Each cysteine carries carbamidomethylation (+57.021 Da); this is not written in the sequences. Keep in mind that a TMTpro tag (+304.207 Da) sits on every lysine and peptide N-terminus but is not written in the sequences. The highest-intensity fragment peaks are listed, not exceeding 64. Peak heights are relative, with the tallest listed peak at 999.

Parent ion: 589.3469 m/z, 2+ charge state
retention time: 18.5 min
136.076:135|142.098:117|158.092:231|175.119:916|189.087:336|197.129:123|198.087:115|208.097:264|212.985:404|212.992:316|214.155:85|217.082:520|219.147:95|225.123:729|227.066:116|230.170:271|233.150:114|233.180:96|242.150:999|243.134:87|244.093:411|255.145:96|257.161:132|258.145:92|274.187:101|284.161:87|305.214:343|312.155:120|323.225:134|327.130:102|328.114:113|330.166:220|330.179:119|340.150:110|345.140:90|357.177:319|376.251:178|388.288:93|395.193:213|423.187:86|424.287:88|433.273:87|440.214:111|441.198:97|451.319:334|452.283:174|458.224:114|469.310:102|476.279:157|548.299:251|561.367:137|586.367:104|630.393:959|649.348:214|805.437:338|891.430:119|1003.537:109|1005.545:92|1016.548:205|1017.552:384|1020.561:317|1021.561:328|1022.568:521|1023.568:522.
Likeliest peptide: AGDTVGVVR, probability 99%
Modified residues: only the fixed ones
Elemental formula: C44[13C]7H89N13[15N]2O16
Precursor error: +0.4 ppm
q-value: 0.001
Protein: Neuralized-like protein 4 (Neurl4, D4A198)
Species: Rattus norvegicus
Ions assigned:
136.076:135 <unknown>|142.098:117 <unknown>|158.092:231 <y(1)-NH3>|175.119:916 <y(1)>|189.087:336 <unknown>|197.129:123 <unknown>|198.087:115 <unknown>|208.097:264 <unknown>|212.985:404 <unknown>|212.992:316 <unknown>|214.155:85 <unknown>|217.082:520 <unknown>|219.147:95 <unknown>|225.123:729 <unknown>|227.066:116 <unknown>|230.170:271 <unknown>|233.150:114 <unknown>|233.180:96 <unknown>|242.150:999 <unknown>|243.134:87 <unknown>|244.093:411 <unknown>|255.145:96 <unknown>|257.161:132 <y(2)-NH3>|258.145:92 <internal TVG>|274.187:101 <y(2)>|284.161:87 <unknown>|305.214:343 <tag ion>|312.155:120 <unknown>|323.225:134 <unknown>|327.130:102 <unknown>|328.114:113 <unknown>|330.166:220 <unknown>|330.179:119 <unknown>|340.150:110 <unknown>|345.140:90 <unknown>|357.177:319 <unknown>|376.251:178 <b(1)>|388.288:93 <unknown>|395.193:213 <unknown>|423.187:86 <unknown>|424.287:88 <unknown>|433.273:87 <b(2)>|440.214:111 <unknown>|441.198:97 <unknown>|451.319:334 <unknown>|452.283:174 <unknown>|458.224:114 <unknown>|469.310:102 <unknown>|476.279:157 <unknown>|548.299:251 <b(3)>|561.367:137 <unknown>|586.367:104 <unknown>|630.393:959 <y(6)>|649.348:214 <b(4)>|805.437:338 <b(6)>|891.430:119 <unknown>|1003.537:109 <unknown>|1005.545:92 <unknown>|1016.548:205 <unknown>|1017.552:384 <unknown>|1020.561:317 <unknown>|1021.561:328 <unknown>|1022.568:521 <unknown>|1023.568:522 <unknown>.

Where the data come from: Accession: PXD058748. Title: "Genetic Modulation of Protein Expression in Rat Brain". The analysed material came from Rattus norvegicus. Digestion was done with trypsin. Mass spectrometer Orbitrap Fusion, fragmentation HCD.